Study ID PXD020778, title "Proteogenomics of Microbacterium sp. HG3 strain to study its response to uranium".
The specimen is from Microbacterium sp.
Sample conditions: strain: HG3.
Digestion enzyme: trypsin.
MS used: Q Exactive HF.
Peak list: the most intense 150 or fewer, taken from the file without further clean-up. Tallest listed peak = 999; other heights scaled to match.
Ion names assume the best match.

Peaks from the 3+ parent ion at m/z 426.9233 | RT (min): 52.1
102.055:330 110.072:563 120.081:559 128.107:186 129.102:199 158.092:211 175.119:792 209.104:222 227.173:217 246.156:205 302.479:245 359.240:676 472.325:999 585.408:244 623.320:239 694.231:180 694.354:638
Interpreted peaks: imm E 102.055, imm H 110.072, y1-NH3+ 158.092, y1+ 175.119, b2+ 209.104, y2+ 246.156, y3+ 359.240, y4+ 472.325, y5+ 585.408, b6+ 623.320, b7+ 694.354
Proposed peptides:
#1 HAIATEALLLAR (prob. 0.99)
Modified residues: none | Formula: C57H99N17O16 | Error: +2.0 ppm | Cleavages seen: 7 of 11 | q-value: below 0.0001 | Stretches of unproven order: H1-A2, I3-E6